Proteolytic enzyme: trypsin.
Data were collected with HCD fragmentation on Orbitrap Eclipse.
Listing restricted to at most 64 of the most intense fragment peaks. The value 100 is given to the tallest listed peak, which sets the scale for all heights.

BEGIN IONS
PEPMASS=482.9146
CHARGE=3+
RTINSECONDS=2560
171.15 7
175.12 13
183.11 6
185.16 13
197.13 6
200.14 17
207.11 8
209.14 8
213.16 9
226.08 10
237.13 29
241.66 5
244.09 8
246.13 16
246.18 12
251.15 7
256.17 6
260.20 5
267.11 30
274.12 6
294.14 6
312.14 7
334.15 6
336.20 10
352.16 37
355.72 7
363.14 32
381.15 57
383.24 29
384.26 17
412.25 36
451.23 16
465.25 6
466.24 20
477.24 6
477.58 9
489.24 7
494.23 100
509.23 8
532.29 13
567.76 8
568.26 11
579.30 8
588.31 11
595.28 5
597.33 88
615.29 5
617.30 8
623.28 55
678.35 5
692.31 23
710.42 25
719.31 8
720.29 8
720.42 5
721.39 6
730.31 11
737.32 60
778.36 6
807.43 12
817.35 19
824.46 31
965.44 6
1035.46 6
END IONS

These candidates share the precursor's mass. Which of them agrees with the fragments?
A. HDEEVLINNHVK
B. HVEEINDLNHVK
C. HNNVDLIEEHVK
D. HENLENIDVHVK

Best fit: D
Looking at matched b and y ions, we get 2 for A, 3 for B, 2 for C and 14 for D.

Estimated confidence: 99%
Ions assigned: 494.23 [b4]; 597.33 [y5]; 737.32 [b6]; 381.15 [b3]; 623.28 [b5]; 352.16 [internal DVH]; 363.14 [b3-H2O]; 824.46 [y7]; 267.11 [b2]; 383.24 [y3]; 237.13 [internal VH]; 710.42 [y6]; 466.24 [a4]; 451.23 [internal DVHV]; 246.18 [y2]; 807.43 [y7-NH3]; 226.08 [internal EN-H2O]; 336.20 [internal VHV]; 477.58 [precursor-NH3+++ isotope]; 720.29 [b6-NH3]; 209.14 [internal VH-CO]; 244.09 [internal EN]; 719.31 [b6-H2O]; 312.14 [b5++]; 355.72 [y6++]; 477.24 [precursor-NH3+++]; 965.44 [b8]; 465.25 [internal IDVH]; 595.28 [a5]; 241.66 [y4++]